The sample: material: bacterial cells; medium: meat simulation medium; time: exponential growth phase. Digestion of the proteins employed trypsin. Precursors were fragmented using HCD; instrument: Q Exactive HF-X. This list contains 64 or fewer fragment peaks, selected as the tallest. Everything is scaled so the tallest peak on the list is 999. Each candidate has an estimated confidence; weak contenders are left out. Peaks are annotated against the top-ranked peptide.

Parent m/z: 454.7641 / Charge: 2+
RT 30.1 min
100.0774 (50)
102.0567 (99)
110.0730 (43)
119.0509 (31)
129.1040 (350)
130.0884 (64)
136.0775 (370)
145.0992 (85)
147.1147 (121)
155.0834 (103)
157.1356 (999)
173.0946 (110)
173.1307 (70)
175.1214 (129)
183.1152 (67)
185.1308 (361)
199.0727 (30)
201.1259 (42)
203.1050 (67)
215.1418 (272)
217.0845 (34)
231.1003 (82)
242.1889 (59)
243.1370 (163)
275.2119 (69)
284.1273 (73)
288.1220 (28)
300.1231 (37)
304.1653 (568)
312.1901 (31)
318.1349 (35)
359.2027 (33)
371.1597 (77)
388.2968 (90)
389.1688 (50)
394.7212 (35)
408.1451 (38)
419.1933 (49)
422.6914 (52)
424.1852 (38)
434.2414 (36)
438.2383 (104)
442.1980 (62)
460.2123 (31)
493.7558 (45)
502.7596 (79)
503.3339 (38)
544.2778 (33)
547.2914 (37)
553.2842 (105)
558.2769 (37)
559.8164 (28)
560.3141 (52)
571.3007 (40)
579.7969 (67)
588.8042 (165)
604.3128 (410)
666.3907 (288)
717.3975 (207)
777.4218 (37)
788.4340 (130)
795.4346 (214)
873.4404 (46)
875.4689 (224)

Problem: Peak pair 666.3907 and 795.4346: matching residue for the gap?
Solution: Taking the difference yields 129.0439, in agreement with glutamate (E), residue mass 129.0426.

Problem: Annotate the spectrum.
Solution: {"147.1147": "y1", "275.2119": "y2", "388.2968": "y3", "666.3907": "y5", "795.4346": "y6", "243.1370": "b2", "129.1040": "y1-H2O", "130.0884": "y1-NH3", "777.4218": "y6-H2O", "215.1418": "a2", "408.1451": "internal EYD", "102.0567": "immonium E", "136.0775": "immonium Y"}

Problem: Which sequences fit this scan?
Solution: IEYDLKK (0.98)
Another precursor seems to contribute: ALATESAIGKDER/3 at m/z 454.25, with y1 175.1214, b2 185.1308, y2 304.1653, y3 419.1933, y4 547.2914, y5 604.3128, y6 717.3975, y7 788.4340, y8 875.4689